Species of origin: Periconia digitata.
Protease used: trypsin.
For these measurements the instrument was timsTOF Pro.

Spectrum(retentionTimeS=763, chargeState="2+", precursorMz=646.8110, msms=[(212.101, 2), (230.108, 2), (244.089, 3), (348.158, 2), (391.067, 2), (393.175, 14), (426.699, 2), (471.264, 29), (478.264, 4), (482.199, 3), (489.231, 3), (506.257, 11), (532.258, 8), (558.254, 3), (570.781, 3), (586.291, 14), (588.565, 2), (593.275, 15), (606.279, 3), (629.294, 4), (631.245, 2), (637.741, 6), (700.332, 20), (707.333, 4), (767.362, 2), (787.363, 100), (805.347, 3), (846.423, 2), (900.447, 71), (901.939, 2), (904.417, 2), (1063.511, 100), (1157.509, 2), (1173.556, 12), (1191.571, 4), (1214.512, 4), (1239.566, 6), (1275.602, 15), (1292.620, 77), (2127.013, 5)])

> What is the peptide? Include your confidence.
{"TQYLSNDPAQR": "secure, 99%"}

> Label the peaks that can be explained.
787.363 -> y7, 1063.511 -> y9, 1292.620 -> parent, 900.447 -> y8, 471.264 -> y4, 700.332 -> y6, 393.175 -> b3, 586.291 -> y5, 1173.556 -> y10-H2O, 506.257 -> b4, 532.258 -> y9++, 707.333 -> b6, 1191.571 -> y10, 478.264 -> a4, 489.231 -> b4-NH3, 212.101 -> b2-H2O

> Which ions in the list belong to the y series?
y4, y5, y6, y7, y8, y9 and y10.

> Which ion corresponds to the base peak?
m/z 787.363 represents y7, namely the last 7 residues (SNDPAQR), charge 1+.